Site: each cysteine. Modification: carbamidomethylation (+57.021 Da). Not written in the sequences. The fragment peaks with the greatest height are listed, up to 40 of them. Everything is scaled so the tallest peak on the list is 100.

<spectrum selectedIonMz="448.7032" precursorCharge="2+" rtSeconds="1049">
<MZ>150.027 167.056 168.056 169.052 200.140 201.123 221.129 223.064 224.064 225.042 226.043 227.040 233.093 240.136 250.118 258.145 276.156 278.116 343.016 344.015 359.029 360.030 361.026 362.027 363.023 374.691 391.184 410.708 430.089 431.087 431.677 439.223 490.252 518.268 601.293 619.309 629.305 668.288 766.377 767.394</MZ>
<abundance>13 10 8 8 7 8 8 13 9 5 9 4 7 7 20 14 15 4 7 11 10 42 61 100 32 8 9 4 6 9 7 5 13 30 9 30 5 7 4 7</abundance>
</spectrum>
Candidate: NYEVDEK, 0.90
Mods: none | Elemental formula: C38H57N9O16 | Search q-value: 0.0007 | Protein match: Glycine--tRNA ligase beta subunit (glyS, O67898) | Position in protein: 578-584 | Species: Aquifex aeolicus | Observed mass: 895.392 Da
Fragment annotation: 250.118 a2; 258.145 y2-H2O; 276.156 y2; 278.116 b2; 391.184 y3; 490.252 y4; 601.293 y5-H2O

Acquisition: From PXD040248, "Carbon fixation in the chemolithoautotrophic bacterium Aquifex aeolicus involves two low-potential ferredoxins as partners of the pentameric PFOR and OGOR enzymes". Sample species: Aquifex aeolicus. Sample details: strain: VF5; material: cells; medium: SME mineral medium with H2/CO2 and thiosulfate; time: late exponential phase; extract: soluble fraction. Peptides were produced with trypsin as the protease. MS/MS on Q Exactive, fragmentation by HCD.